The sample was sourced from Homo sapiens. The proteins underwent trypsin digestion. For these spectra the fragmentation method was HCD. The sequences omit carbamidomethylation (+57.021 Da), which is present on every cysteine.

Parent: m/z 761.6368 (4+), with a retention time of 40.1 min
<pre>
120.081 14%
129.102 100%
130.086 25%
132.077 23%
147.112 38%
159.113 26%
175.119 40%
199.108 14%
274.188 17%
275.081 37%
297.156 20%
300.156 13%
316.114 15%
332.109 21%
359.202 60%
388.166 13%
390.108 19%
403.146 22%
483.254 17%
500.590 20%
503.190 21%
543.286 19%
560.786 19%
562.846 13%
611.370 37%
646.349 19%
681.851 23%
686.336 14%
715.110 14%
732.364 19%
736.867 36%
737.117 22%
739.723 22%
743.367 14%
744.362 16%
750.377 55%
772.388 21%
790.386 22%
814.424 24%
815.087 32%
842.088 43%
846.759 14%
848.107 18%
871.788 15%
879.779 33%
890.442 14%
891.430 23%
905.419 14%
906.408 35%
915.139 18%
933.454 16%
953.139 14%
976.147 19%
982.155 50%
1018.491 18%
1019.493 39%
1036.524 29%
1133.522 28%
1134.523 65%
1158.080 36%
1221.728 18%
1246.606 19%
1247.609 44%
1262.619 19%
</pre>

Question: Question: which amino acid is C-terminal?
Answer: It is lysine (K).

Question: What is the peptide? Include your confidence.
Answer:
  VSDEAVKKDSELDKHLESRVEEIMEK (0.99)

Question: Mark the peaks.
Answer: 129.102 = y1-H2O | 130.086 = y1-NH3 | 147.112 = y1 | 159.113 = a2 | 300.156 = int EAV | 316.114 = int DEA | 332.109 = int SDE | 403.146 = int SDEA | 500.590 = y12+++ | 543.286 = y13+++ | 560.786 = y9++ | 681.851 = y11++ | 715.110 = y24++++ | 736.867 = y25++++ | 737.117 = y25++++ isotope | 750.377 = y12++ | 772.388 = y19+++ | 814.424 = y13++ | 815.087 = y20+++ | 842.088 = b22+++ | 848.107 = y21+++ | 871.788 = y22+++ | 879.779 = b23+++ | 953.139 = y24+++ | 982.155 = y25+++ | 1036.524 = y17++ | 1158.080 = y19++ | 1262.619 = b22++